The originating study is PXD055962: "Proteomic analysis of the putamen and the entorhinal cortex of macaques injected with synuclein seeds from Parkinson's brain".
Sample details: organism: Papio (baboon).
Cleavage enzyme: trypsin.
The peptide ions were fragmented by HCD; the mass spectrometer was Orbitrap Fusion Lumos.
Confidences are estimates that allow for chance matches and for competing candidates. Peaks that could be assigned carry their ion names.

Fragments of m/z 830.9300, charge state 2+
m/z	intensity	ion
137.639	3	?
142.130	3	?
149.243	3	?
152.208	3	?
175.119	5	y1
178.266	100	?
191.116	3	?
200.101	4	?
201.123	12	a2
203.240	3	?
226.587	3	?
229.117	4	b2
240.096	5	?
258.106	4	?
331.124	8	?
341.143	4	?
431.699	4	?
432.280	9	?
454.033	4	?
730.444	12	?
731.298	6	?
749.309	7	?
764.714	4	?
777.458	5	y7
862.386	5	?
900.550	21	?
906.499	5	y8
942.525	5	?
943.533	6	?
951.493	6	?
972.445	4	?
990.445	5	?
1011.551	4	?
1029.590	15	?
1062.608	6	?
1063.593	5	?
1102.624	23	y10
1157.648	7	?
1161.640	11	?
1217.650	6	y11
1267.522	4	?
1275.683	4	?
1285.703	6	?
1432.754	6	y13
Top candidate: DLSQDPVELATFGLR
Chance of being right: 90%
Theoretical neutral mass: 1659.8468 Da
Explained intensity: 18%
Bonds covered: 6 of 14
Protein match: Evolutionarily conserved signaling intermediate in Toll pathway, mitochondrial (ECSIT, A0A0A0MUD4)
Position in protein: 188-202
Neutral mass: 1659.845 Da